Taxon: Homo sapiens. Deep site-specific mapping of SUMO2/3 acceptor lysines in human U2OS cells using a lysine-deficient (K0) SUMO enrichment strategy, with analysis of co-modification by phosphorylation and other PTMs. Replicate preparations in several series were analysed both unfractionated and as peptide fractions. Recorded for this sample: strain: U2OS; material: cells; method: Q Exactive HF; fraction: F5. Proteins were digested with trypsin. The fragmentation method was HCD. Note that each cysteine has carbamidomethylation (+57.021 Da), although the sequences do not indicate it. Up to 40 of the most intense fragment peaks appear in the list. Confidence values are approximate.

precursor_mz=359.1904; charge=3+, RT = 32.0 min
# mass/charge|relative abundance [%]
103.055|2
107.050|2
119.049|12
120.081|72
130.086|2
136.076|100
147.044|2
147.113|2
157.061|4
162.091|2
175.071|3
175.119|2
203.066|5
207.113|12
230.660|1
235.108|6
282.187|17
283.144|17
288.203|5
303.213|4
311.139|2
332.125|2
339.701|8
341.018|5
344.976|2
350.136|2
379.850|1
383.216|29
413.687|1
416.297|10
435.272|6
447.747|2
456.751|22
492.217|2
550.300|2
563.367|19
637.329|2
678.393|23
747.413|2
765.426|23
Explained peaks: 120.08: imm. F, 130.09: y1-17, 136.08: imm. Y, 147.11: y1, 175.07: SD-28 internal, 203.07: SD internal, 207.11: FS-28 internal, 235.11: FS internal, 282.19: y4^2, 283.14: a2, 303.21: y2, 311.14: b2, 332.13: FSD-18 internal, 339.70: y5^2, 350.14: FSD internal, 383.22: y6^2, 416.30: y3, 447.75: y7-18^2, 456.75: y7^2, 563.37: y4, 678.39: y5, 747.41: y6-18, 765.43: y6
Best hit: YFSDFLRK (confidence 99%)
Precursor mass error: -0.4 ppm
Matched intensity: 88%
Bonds covered: 7 of 7
From protein: Regulator of G-protein signaling 12 (RGS12, O14924)
Location: 728-735
Observed mass: 1074.549 Da